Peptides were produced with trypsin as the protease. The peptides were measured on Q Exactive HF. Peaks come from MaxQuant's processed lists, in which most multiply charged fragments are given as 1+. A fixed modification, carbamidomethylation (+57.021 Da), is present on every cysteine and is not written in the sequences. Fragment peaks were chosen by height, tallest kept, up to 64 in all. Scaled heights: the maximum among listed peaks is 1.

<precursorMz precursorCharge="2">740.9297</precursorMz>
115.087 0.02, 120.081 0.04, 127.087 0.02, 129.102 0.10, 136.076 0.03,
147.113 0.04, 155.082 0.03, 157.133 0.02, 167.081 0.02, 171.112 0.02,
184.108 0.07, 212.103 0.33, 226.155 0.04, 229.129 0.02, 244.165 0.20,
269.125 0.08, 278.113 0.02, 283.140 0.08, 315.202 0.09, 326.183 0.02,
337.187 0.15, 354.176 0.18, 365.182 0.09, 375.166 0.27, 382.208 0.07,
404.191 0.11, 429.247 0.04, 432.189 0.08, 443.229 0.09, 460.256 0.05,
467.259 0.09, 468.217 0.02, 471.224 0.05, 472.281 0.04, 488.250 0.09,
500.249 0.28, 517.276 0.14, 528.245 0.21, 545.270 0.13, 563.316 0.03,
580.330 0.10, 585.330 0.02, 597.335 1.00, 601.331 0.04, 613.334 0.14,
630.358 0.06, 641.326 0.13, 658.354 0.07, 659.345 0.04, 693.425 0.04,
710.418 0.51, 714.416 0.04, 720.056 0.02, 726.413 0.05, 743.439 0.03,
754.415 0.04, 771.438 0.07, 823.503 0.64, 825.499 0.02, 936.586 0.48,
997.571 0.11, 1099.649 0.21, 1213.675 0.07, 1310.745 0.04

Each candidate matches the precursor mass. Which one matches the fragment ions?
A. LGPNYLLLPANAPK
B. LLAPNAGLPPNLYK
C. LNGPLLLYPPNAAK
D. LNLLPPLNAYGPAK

Candidate A.

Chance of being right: 0.99
Ion assignments: [(597.335, "y6"), (823.503, "y8"), (710.418, "y7"), (936.586, "y9"), (212.103, "internal-PN"), (375.166, "internal-PNY"), (1099.649, "y10"), (528.245, "b5-NH3"), (244.165, "y2"), (354.176, "internal-PANA"), (517.276, "a5"), (545.270, "b5"), (641.326, "b6-NH3"), (129.102, "y1-H2O"), (315.202, "y3"), (365.182, "b4-NH3"), (488.250, "internal-PNYL"), (269.125, "internal-GPN"), (283.140, "internal-PAN"), (432.189, "internal-GPNY"), (771.438, "b7"), (658.354, "b6"), (184.108, "internal-PN-CO"), (382.208, "b4"), (630.358, "a6"), (601.331, "internal-PNYLL"), (147.113, "y1"), (754.415, "b7-NH3"), (226.155, "y2-H2O"), (429.247, "y4"), (1310.745, "y12"), (714.416, "internal-PNYLLL"), (155.082, "internal-GP"), (743.439, "a7"), (136.076, "Y immonium"), (171.112, "b2"), (127.087, "internal-GP-CO"), (278.113, "internal-NY")]